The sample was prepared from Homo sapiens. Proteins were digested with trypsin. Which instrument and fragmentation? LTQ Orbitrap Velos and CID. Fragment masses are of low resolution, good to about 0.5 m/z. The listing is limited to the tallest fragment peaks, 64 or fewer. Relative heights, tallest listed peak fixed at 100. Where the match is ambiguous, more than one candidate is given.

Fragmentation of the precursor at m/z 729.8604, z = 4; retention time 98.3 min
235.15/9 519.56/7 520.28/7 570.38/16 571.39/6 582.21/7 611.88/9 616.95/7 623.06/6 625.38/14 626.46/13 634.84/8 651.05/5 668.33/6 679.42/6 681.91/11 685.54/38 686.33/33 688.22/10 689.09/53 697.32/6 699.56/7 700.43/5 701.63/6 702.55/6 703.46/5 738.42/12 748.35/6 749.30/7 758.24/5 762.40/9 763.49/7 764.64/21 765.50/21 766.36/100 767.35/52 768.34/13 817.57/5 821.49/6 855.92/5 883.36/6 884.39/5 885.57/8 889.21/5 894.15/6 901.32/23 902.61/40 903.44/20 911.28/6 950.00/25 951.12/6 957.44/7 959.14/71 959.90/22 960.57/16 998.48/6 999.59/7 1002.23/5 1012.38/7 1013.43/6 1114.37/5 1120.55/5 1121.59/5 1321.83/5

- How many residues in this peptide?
  24 residues in total.

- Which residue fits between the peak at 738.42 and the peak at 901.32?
  gap=162.90; residue=tyrosine (Y); residue mass=163.06

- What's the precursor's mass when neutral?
  2915.412 Da, where the mass equals 4 times (m/z − 1.00728).

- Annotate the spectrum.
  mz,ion
766.36,b7
959.14,y15^2+
767.35,b7 iso1
902.61,y14^2+
685.54,y16^3+
950.00,y15-H2O^2+
901.32,y7
764.64,y12^2+ or b19^3+
570.38,y9^2+
625.38,y5
738.42,y6
634.84,y10^2+
749.30,b7-NH3
748.35,b7-H2O

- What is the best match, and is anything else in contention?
  LATDK[Label:13C(6)15N(2)]NDPHLC[Carbamidomethyl]DFIETHYLNEQVK[Label:13C(6)15N(2)] (firm)